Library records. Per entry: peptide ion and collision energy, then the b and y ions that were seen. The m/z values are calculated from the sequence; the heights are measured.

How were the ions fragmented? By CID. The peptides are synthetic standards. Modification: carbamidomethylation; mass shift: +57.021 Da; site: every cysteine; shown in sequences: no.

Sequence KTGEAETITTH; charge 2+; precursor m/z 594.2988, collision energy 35
230.150; 30 "b2"
257.124; 140 "y2"
287.171; 10 "b3"
358.172; 250 "y3"
359.174; 50 "b7++"
386.695; 20 "y7++"
416.214; 70 "b4"
466.240; 30 "b9++"
471.256; 130 "y4"
479.727; 60 "y9++"
487.251; 90 "b5"
516.764; 140 "b10++"
530.251; 410 "y10++"
572.304; 619 "y5"
616.294; 200 "b6"
701.346; 210 "y6"
717.341; 160 "b7"
772.384; 370 "y7"
830.425; 410 "b8"
901.426; 70 "y8"
931.473; 320 "b9"
958.448; 519 "y9"
1032.521; 869 "b10"
1059.495; 999 "y10"

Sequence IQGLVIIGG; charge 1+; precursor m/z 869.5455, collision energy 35
299.171; 40 "b3"
412.255; 30 "b4"
458.297; 40 "y5"
511.324; 260 "b5"
571.381; 20 "y6"
624.408; 829 "b6"
628.403; 50 "y7"
737.492; 999 "b7"
756.461; 50 "y8"
794.513; 400 "b8"

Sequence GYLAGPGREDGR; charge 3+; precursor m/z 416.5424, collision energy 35
221.092; 180 "b2"
232.140; 60 "y2"
334.176; 210 "b3"
393.696; 90 "y7++"
405.213; 170 "b4"
422.207; 460 "y8++"
457.726; 999 "y9++"
462.235; 30 "b5"
514.268; 649 "y10++"
537.254; 20 "b11++"

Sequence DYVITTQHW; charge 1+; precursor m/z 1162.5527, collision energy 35
342.156; 130 "y2"
378.166; 130 "b3"
470.215; 50 "y3"
491.250; 130 "b4"
571.262; 170 "y4"
592.298; 80 "b5"
672.310; 390 "y5"
693.345; 60 "b6"
785.394; 350 "y6"
821.404; 100 "b7"
884.462; 120 "y7"
958.463; 999 "b8"
1047.526; 490 "y8"

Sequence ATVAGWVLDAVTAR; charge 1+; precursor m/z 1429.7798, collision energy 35
517.309; 999 "y5"
632.336; 85 "y6"
685.367; 42 "b7"
844.489; 42 "y8"
913.478; 42 "b9"
984.515; 42 "b10"
1030.568; 42 "y9"
1083.583; 21 "b11"
1087.589; 128 "y10"
1158.627; 64 "y11"
1257.695; 64 "y12"

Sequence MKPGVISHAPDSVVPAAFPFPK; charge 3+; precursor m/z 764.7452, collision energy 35
260.143; 20 "b2"
414.217; 10 "b4"
437.745; 140 "y8++"
461.252; 20 "b9++"
487.279; 30 "y9++"
488.287; 30 "y4"
509.779; 20 "b10++"
536.813; 20 "y10++"
567.292; 30 "b11++"
580.329; 40 "y11++"
610.808; 90 "b12++"
626.369; 30 "b6"
635.355; 40 "y5"
637.843; 20 "y12++"
660.342; 220 "b13++"
686.369; 90 "y13++"
706.392; 100 "y6"
709.877; 999 "b14++"
713.401; 40 "b7"
721.888; 130 "y14++"
758.403; 90 "b15++"
777.429; 30 "y7"
790.417; 10 "y15++"
793.922; 20 "b16++"
829.440; 50 "b17++"
833.933; 30 "y16++"
850.460; 20 "b8"
874.482; 609 "y8"
890.475; 40 "y17++"
902.974; 70 "b18++"
921.497; 60 "b9"
940.009; 30 "y18++"
951.501; 30 "b19++"
968.520; 40 "y19++"
973.551; 110 "y9"
1017.046; 869 "y20++"
1018.550; 50 "b10"
1025.035; 70 "b20++"
1072.619; 80 "y10"
1073.561; 40 "b21++"
1081.094; 20 "y21++"
1159.651; 40 "y11"
1319.678; 20 "b13"
1371.731; 20 "y13"
1418.746; 40 "b14"